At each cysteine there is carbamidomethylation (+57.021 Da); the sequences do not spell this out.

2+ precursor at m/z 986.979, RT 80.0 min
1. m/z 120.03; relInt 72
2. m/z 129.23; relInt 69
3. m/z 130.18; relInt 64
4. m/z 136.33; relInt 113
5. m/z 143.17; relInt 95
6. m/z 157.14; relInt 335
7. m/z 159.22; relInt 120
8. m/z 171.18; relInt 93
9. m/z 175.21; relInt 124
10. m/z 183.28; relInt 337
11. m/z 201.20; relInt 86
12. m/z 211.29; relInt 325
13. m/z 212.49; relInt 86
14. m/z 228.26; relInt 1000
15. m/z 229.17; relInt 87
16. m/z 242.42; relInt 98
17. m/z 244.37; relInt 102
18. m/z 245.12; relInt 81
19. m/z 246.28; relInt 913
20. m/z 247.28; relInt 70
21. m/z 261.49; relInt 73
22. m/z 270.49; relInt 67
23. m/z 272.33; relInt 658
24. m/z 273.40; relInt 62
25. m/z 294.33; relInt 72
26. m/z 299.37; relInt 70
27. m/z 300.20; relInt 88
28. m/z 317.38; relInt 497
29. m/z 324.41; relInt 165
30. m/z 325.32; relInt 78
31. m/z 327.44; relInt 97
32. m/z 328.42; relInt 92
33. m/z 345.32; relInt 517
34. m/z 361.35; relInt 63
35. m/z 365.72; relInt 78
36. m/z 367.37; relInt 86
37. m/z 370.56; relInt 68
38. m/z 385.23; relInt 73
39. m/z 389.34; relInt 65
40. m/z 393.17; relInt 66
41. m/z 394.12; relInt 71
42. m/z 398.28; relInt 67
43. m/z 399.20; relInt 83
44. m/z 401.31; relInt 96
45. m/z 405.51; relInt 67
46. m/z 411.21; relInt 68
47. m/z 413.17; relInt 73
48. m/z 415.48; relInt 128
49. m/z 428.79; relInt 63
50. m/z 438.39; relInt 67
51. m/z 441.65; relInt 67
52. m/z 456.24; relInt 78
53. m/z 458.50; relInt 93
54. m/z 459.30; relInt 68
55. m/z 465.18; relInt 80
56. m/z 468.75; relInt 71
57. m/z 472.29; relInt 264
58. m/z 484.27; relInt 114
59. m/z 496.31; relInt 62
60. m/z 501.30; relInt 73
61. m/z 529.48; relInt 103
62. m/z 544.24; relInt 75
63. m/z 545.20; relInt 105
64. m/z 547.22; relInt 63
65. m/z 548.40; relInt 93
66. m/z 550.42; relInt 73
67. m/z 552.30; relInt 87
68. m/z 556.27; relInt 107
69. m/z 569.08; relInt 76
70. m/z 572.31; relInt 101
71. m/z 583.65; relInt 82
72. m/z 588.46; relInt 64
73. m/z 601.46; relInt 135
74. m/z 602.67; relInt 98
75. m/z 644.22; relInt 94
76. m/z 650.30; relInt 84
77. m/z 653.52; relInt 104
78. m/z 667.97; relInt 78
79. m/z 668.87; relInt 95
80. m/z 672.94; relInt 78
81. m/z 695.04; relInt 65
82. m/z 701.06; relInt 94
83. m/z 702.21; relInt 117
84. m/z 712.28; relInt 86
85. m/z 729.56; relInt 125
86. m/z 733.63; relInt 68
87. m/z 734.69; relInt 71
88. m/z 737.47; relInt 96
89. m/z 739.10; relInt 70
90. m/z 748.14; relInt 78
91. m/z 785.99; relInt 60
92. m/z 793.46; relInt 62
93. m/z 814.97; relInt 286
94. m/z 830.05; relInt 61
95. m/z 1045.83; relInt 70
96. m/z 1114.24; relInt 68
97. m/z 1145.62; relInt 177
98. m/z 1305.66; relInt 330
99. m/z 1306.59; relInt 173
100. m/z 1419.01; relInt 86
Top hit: SSAVPLLCSYFFEAEPR
Reliability: almost certain, 99%
Close rivals: none close
PTMs: only the fixed ones
Elemental formula: C90H133N21O27S
Calculated monoisotopic mass: 1971.9400 Da
Cleavages seen: 8 of 16
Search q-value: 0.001
Source protein: Retinol-binding protein 3 (Rbp3, P49194)
Location: 788-804
Species: Mus musculus
Observed mass: 1971.943 Da
Order not fixed by the main ion series: S1-A3, P5-L7, S9-F12, P16-R17
Fragment assignments: 272.33 y2, 401.31 y3, 472.29 y4, 601.46 y5, 1145.62 y9, 1305.66 y10, 653.52 y10++, 814.97 y13++, 246.28 b3, 345.32 b4, 701.06 y11-H2O++, 228.26 b3-H2O, 327.44 b4-H2O, 317.38 a4, 157.14 b2-H2O or y1-H2O, 175.21 b2 or y1, 136.33 imm(Y), 1306.59 y10 iso1

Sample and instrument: Sample species: Mus musculus. The study profiles the retinal proteome of three inherited retinal degeneration mouse models (rd10, RhoP23H/WT and Rpe65 knockout) against age- and sex-matched wild-type mice to find shared disease pathways and drug targets in retinitis pigmentosa. Cohorts were raised at two institutions and measured in three facilities with data-dependent or data-independent acquisition. The runs here are P23H heterozygous retinas from one data-dependent acquisition cohort. Experimental condition: material: retina; genotype: RhoP23H/WT heterozygous; health: retinitis pigmentosa model (autosomal dominant). The enzyme used for digestion was trypsin. Instrument: Orbitrap Fusion Lumos (fragmentation by HCD). Expect fragment mass errors of up to 0.5 m/z.